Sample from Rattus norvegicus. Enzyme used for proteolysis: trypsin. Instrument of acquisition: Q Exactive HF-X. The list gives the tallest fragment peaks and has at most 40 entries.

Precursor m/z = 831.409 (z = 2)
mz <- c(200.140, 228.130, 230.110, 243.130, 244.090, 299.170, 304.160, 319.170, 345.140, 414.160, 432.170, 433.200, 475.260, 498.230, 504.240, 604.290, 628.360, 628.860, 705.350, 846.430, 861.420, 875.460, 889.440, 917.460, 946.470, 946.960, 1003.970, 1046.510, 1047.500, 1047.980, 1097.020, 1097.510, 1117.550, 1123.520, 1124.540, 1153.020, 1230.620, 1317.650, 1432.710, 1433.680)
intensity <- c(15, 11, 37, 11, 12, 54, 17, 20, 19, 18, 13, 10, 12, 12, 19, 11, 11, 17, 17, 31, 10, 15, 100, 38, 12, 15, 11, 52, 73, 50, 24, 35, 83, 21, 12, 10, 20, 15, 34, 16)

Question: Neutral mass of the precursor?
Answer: Taking the proton mass 1.00728 off the m/z and then multiplying by 2 gives 1660.803 Da.

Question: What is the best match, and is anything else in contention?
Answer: TQDSLAEATQLAEER
Probability correct: 90%

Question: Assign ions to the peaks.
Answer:
m/z 230.110: b2
m/z 304.160: y2
m/z 345.140: b3
m/z 414.160: b4-H2O
m/z 432.170: b4
m/z 433.200: y3
m/z 504.240: y4
m/z 846.430: y7
m/z 917.460: y8
m/z 1046.510: y9
m/z 1117.550: y10
m/z 1230.620: y11
m/z 1317.650: y12
m/z 1432.710: y13

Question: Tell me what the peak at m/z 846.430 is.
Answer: Assignment for m/z 846.430: y7, i.e. the last 7 residues (TQLAEER), charge 1+.